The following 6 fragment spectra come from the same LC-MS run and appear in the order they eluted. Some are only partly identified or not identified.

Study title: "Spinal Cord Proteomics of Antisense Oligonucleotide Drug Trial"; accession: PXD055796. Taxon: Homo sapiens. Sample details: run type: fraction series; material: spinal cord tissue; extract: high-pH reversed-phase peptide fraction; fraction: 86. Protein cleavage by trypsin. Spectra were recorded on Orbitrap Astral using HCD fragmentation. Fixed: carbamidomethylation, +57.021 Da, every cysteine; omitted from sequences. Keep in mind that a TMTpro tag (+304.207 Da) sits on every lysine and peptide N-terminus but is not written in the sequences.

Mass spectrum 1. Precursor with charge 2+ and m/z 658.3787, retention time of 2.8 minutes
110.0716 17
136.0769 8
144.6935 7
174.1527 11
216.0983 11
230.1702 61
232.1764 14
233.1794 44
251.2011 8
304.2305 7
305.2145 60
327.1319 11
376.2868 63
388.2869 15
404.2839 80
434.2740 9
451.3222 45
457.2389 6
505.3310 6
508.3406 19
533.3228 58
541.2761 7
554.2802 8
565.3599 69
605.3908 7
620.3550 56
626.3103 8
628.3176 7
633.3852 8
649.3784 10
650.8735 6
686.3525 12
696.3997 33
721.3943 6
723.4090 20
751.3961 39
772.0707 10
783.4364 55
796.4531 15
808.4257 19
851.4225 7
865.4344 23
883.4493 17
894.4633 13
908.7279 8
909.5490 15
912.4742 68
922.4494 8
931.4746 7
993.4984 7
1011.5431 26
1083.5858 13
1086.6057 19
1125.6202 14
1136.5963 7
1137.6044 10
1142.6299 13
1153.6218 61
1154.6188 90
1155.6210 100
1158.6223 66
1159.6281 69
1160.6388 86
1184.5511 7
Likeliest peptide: VESMGGK, secure, 99%
Calculated mass: 1314.7463 Da | Measured neutral mass: 1314.743 Da
Peak labels:
305.2145 → intact tag
376.2868 → a1+
404.2839 → b1+
451.3222 → y1+
505.3310 → a2+
508.3406 → y2+
533.3228 → b2+
565.3599 → y3+
620.3550 → b3+
649.3784 → p-H2O++
696.3997 → y4+
751.3961 → b4+
783.4364 → y5+
808.4257 → b5+
865.4344 → b6+
894.4633 → y6-H2O+
912.4742 → y6+

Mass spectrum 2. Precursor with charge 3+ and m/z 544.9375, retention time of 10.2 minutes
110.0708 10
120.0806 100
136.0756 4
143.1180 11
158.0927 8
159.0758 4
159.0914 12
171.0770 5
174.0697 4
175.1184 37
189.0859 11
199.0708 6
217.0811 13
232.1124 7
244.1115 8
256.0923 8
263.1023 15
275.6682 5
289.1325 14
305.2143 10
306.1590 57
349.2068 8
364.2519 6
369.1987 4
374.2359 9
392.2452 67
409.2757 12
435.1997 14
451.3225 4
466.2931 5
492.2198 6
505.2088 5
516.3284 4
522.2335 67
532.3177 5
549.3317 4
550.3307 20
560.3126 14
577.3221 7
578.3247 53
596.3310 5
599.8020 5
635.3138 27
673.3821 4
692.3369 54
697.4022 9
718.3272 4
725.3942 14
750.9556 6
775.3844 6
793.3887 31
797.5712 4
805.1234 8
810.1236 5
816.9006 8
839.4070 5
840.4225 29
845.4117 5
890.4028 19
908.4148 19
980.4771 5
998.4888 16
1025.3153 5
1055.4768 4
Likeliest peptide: SWFDTGLSEMR, secure, 99%
Calculated mass: 1631.7938 Da | Measured neutral mass: 1631.791 Da
Peak labels:
120.0806 → imm(F)
158.0927 → y1-NH3+
159.0758 → int. TG
159.0914 → imm(W)
175.1184 → y1+
189.0859 → int. DT-CO
199.0708 → int. DT-H2O
217.0811 → int. DT
263.1023 → int. FD
289.1325 → y2-NH3+
305.2143 → intact tag
306.1590 → y2+
364.2519 → a1+
392.2452 → b1+
435.1997 → y3+
505.2088 → y4-NH3+
522.2335 → y4+
550.3307 → a2+
560.3126 → b2-H2O+
578.3247 → b2+
635.3138 → y5+
692.3369 → y6+
697.4022 → a3+
725.3942 → b3+
775.3844 → y7-H2O+
793.3887 → y7+
816.9006 → p++
840.4225 → b4+
890.4028 → y8-H2O+
908.4148 → y8+
980.4771 → b6-H2O+
998.4888 → b6+
1055.4768 → y9+

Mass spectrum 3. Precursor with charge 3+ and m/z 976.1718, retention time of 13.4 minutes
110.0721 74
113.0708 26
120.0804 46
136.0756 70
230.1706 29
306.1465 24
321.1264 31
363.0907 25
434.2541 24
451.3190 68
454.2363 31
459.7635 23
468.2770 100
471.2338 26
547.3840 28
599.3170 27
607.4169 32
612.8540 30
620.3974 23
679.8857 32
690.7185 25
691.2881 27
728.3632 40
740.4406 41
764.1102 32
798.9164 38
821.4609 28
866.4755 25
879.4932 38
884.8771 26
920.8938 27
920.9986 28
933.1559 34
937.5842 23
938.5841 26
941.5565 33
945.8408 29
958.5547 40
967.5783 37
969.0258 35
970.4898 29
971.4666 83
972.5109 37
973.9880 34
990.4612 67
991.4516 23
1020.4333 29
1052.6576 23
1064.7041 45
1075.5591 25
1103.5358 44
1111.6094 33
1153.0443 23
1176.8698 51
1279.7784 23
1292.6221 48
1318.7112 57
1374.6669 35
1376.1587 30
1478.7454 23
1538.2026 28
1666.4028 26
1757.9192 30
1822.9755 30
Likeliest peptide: YMEFDLNNEGEIDLMSLKR with an M+1 precursor, favoured, 80%
Measured neutral mass: 2925.494 Da (M+1 peak)
Peak labels:
120.0804 → imm(F)
136.0756 → imm(Y)
468.2770 → b1+
599.3170 → b2+
607.4169 → y2+
728.3632 → b3+
938.5841 → y5+
990.4612 → b5+
1103.5358 → b6+
1279.7784 → y8+
1822.9755 → y13+

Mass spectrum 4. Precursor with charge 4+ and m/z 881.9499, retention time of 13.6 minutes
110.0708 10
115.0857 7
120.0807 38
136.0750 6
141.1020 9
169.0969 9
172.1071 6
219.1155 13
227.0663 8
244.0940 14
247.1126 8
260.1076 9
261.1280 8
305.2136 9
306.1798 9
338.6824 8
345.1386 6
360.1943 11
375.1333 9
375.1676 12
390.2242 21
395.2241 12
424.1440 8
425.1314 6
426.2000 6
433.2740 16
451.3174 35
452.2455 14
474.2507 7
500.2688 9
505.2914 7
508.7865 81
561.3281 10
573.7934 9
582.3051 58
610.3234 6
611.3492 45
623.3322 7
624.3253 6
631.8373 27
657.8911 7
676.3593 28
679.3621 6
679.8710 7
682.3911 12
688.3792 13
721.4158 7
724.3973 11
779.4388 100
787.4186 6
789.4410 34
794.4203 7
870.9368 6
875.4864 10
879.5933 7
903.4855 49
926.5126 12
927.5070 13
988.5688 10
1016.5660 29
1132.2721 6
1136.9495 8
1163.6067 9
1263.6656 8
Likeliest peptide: QQDLNIM[Oxidation]VLASSSTVVMQDESFPACK with an M+2 precursor, probable, 90%
Calculated mass: 3521.7701 Da | Measured neutral mass: 3523.770 Da (M+2 peak)
Peak labels:
120.0807 → imm(F)
141.1020 → int. PA-CO
169.0969 → int. PA
219.1155 → int. M[Oxidation]V-CO
244.0940 → int. QD
247.1126 → int. M[Oxidation]V
260.1076 → int. MQ
261.1280 → int. IM[Oxidation]
305.2136 → intact tag
306.1798 → y2++
360.1943 → int. IM[Oxidation]V
375.1333 → int. MQD
375.1676 → int. NIM[Oxidation]
390.2242 → y4++
433.2740 → b1+
451.3174 → y1+
561.3281 → b2+
611.3492 → y2+
676.3593 → b3+
682.3911 → y3+
779.4388 → y4+
789.4410 → b4+
875.4864 → a5+
903.4855 → b5+
926.5126 → y5+
988.5688 → a6+
1016.5660 → b6+
1163.6067 → b7+

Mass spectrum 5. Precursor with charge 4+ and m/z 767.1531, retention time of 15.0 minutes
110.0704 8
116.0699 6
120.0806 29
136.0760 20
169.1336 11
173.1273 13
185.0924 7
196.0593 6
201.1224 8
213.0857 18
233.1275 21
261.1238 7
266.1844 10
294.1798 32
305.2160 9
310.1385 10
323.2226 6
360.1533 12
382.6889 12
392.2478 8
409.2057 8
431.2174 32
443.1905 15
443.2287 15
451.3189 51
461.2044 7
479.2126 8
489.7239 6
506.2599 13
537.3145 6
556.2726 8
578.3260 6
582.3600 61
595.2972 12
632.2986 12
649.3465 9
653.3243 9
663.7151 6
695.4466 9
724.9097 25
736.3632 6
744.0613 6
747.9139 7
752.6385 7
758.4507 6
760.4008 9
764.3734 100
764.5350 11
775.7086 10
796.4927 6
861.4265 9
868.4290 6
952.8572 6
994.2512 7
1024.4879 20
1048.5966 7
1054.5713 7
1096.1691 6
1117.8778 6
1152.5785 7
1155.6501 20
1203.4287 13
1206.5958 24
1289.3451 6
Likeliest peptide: SQEDPYLSIYDPPVPDFTIMK with an M+2 precursor, secure, 99%
Calculated mass: 3062.5808 Da | Measured neutral mass: 3064.583 Da (M+2 peak)
Peak labels:
120.0806 → imm(F)
136.0760 → imm(Y)
173.1273 → int. LS-CO
185.0924 → int. DP-CO
201.1224 → int. LS
213.0857 → int. DP
233.1275 → int. PY-CO
261.1238 → int. PY
294.1798 → int. PPV
305.2160 → intact tag
310.1385 → int. DPP
360.1533 → int. PDF
392.2478 → b1+
409.2057 → int. DPPV
451.3189 → y1+
461.2044 → int. PDFT
479.2126 → int. SIYD
506.2599 → int. PPVPD
556.2726 → int. PVPDF
578.3260 → y7++
582.3600 → y2+
649.3465 → b3+
653.3243 → int. PPVPDF
695.4466 → y3+
724.9097 → y10++
764.3734 → b4+
796.4927 → y4+
861.4265 → b5+
1024.4879 → b6+
1155.6501 → y7+
1206.5958 → b8-H2O+

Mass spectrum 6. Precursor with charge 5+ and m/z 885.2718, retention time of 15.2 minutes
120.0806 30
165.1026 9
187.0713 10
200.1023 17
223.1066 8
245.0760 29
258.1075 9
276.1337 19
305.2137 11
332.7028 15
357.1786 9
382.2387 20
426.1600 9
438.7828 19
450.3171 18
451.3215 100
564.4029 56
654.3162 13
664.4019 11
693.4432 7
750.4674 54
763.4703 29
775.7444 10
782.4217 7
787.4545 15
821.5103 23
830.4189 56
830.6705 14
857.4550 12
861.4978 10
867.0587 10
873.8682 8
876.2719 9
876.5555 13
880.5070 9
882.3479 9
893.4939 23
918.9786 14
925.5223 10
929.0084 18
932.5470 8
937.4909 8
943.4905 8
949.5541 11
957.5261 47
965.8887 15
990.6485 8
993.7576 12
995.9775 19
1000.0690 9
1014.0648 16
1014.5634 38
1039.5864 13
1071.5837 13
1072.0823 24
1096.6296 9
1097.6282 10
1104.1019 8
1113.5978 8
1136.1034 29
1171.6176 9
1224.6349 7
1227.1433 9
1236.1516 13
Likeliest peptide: M[Oxidation]LVVLLQANRDPDAGIDEAQVEQDAQALFQAGELK with an M+2 precursor, secure, 98%
Calculated mass: 4419.3241 Da | Measured neutral mass: 4421.323 Da (M+2 peak)
Peak labels:
120.0806 → imm(F)
187.0713 → int. DA
200.1023 → int. QA
245.0760 → int. DE
258.1075 → int. EQ
276.1337 → int. FQ
305.2137 → intact tag
357.1786 → int. QVE
451.3215 → y1+
564.4029 → y2+
664.4019 → b3+
693.4432 → y3+
750.4674 → y4+
763.4703 → b4+
787.4545 → b11++
821.5103 → y5+
876.5555 → b5+
893.4939 → b13++
929.0084 → b14++
932.5470 → y6-NH3+
949.5541 → y6+
957.5261 → b15++
1014.0648 → b16++
1014.5634 → b16++ M+1
1071.5837 → b17++
1072.0823 → b17++ M+1
1096.6296 → y7+
1097.6282 → y7+ M+1
1136.1034 → b18++
1171.6176 → b19++
1227.1433 → b20-NH3++